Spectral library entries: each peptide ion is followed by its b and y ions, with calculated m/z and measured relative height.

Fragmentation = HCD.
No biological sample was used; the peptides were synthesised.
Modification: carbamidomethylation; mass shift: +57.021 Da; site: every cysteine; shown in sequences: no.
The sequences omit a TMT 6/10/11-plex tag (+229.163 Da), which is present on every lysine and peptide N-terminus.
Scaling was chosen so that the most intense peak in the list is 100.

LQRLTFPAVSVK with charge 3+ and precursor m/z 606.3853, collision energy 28
281.692[3] y3 2+
314.211[13] b3 2+
343.254[15] b1
370.753[2] b4 2+
376.276[55] y1
415.271[23] y6 2+
421.276[15] b5 2+
471.313[5] b2
475.344[24] y2
488.805[5] y7 2+
494.811[26] b6 2+
543.337[26] b7 2+
562.376[100] y3
578.856[58] b8 2+
628.390[47] b9 2+
661.445[42] y4
671.906[27] b10 2+
721.440[11] b11 2+
732.482[24] y5
737.951[10] y11 2+
829.534[58] y6
841.546[6] b5
976.603[6] y7
988.614[19] b6
1077.651[3] y8
1156.704[10] b8
1190.735[3] y9
1255.772[6] b9
1342.804[3] b10

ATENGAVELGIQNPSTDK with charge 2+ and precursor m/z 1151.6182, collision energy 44
301.207[60] b1
376.276[100] y1
402.255[38] b2
491.303[14] y2
531.298[33] b3
592.350[8] y3
645.341[38] b4
702.362[54] b5
773.399[79] b6
776.435[33] y5
872.468[33] b7
1001.510[35] b8
1171.616[15] b10

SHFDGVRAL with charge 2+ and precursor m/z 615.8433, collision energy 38
132.102[4] y1
203.139[4] y2
317.202[20] b1
358.682[8] b4 2+
359.240[4] y3
387.193[29] b5 2+
436.727[6] b6 2+
454.261[20] b2
457.746[4] y8 2+
458.309[1] y4
514.777[21] b7 2+
515.330[100] y5
550.296[10] b8 2+
601.330[10] b3
630.357[7] y6
716.357[51] b4
773.378[9] b5
777.425[11] y7
872.446[7] b6
914.484[9] y8

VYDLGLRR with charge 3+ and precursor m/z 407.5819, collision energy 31
175.119[15] y1
251.166[3] y4 2+
307.708[100] y5 2+
329.239[6] b1
446.754[4] y7 2+
492.302[7] b2
501.326[3] y4
607.329[55] b3
614.410[1] y5
777.434[2] b5
892.500[1] y7